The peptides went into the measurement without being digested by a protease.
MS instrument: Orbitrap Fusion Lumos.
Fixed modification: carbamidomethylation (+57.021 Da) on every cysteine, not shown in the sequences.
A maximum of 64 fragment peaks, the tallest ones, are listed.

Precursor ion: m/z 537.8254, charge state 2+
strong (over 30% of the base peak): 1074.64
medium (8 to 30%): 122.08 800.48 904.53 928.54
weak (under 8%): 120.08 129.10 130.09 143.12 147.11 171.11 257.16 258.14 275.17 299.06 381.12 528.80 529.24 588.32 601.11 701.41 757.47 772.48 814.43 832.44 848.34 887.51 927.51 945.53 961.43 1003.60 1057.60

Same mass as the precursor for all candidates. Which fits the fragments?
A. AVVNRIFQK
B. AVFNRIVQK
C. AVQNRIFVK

B
Matched b and y ions per candidate: 7 for A, 10 for B and 5 for C.

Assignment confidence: very high, 99%
Peaks accounted for: y1 at 147.11; y2 at 275.17; y6 at 757.47; y7 at 904.53; y8 at 1003.60; b2 at 171.11; b5 at 588.32; b6 at 701.41; b7 at 800.48; b8 at 928.54; y1-H2O at 129.10; y1-NH3 at 130.09; y2-H2O at 257.16; y2-NH3 at 258.14; y7-NH3 at 887.51; a2 at 143.12; a7 at 772.48; parent at 1074.64; immonium F at 120.08